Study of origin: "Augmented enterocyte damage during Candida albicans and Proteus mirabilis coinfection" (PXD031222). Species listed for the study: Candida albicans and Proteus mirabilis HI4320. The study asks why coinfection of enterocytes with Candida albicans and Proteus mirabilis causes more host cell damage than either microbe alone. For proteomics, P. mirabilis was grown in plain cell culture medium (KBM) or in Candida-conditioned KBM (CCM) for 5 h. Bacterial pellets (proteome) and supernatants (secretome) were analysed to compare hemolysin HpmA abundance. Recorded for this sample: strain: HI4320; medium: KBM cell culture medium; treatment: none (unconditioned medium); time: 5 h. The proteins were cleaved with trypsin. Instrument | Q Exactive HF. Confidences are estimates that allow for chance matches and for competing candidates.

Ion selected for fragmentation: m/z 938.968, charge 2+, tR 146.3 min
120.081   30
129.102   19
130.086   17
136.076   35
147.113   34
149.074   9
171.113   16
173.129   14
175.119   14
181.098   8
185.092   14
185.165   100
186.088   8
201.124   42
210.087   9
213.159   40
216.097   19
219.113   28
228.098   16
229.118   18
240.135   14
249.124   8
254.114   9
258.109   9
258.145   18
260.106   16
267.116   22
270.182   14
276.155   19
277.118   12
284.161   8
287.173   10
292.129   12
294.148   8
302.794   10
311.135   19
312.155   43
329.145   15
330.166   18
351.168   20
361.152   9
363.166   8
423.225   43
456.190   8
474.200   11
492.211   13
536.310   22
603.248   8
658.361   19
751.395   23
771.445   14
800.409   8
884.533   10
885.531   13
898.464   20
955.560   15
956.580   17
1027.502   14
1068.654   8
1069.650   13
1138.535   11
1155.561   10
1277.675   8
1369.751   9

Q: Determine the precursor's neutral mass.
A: 1875.921 Da, which is the difference m/z − 1.00728 multiplied by 2.

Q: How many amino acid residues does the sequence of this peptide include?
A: It has 16 residues.

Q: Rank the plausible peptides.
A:
1. VIGSTTYQEFSQIFEK - 99%

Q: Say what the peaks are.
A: a2 185.165 | y3 423.225 | b2 213.159 | Y immonium 136.076 | y1 147.113 | F immonium 120.081 | y6 751.395 | y4 536.310 | y7 898.464 | int SQ 216.097 | y2 276.155 | y1-H2O 129.102 | y2-H2O 258.145 | y1-NH3 130.086 | int IG 171.113 | b3 270.182 | y8 1027.502 | int QEFS 492.211 | int EF 277.118 | int YQ 292.129 | y9-NH3 1138.535 | y9 1155.561 | int QE 258.109 | int EF-CO 249.124 | int FSQ 363.166
Looks chimeric with: MQTFNADIAIIGAGGAGLR [z=2] - y1 175.119 | b2 260.106 | b3 361.152 | y8 658.361 | y9 771.445 | y10 884.533 | y12 1068.654